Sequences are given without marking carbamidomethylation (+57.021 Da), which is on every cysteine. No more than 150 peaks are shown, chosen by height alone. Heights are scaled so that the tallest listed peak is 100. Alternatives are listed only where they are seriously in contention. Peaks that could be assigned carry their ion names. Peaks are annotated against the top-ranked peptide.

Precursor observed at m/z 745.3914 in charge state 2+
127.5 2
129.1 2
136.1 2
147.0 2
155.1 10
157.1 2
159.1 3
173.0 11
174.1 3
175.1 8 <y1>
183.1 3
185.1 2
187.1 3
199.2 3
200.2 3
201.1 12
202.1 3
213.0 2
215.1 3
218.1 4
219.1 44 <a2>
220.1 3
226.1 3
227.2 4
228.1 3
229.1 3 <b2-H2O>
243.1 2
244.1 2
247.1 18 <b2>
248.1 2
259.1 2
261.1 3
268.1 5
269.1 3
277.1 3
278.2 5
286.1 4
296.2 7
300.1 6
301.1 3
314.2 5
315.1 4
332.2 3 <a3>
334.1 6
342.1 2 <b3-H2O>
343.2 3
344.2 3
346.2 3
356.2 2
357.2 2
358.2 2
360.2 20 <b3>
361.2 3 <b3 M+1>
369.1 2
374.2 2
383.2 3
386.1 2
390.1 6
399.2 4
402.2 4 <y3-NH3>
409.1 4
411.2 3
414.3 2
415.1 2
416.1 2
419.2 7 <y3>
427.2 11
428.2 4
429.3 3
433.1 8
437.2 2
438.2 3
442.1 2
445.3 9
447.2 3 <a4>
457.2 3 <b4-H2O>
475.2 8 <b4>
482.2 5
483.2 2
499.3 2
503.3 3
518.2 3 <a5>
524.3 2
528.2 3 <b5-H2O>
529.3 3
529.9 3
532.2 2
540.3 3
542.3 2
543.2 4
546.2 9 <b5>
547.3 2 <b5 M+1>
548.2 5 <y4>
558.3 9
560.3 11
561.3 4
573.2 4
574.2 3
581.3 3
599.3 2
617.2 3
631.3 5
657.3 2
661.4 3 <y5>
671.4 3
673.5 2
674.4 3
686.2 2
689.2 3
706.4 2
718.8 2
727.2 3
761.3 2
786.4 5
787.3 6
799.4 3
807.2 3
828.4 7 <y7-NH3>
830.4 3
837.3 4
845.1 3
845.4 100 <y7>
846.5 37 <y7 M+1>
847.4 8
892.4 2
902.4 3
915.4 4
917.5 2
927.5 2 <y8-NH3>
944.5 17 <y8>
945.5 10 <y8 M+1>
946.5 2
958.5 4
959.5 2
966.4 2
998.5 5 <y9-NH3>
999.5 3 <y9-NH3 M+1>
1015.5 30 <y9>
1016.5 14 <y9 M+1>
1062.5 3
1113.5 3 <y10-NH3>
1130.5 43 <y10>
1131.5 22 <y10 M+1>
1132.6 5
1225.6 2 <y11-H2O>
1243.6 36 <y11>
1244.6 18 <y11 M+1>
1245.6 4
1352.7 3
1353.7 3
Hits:
1) M(+15.99)VIDAVPSIEMIR, 99%
Modifications: oxidation on M1
Chemical formula: C64H112N16O20S2
Monoisotopic mass: 1488.7680 Da
Error: +0.2 ppm
Matched intensity: 55%
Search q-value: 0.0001
Protein's organism: Trichodesmium erythraeum
Observed mass: 1488.768 Da

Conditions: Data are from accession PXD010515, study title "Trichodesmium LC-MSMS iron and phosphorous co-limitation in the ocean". Sample origin: Trichodesmium erythraeum IMS101. Experimental condition: strain: IMS101. The sample was digested using trypsin. Mass spectrometer used: Orbitrap Fusion. Fragments were measured at unit resolution, so match them within 0.5 m/z.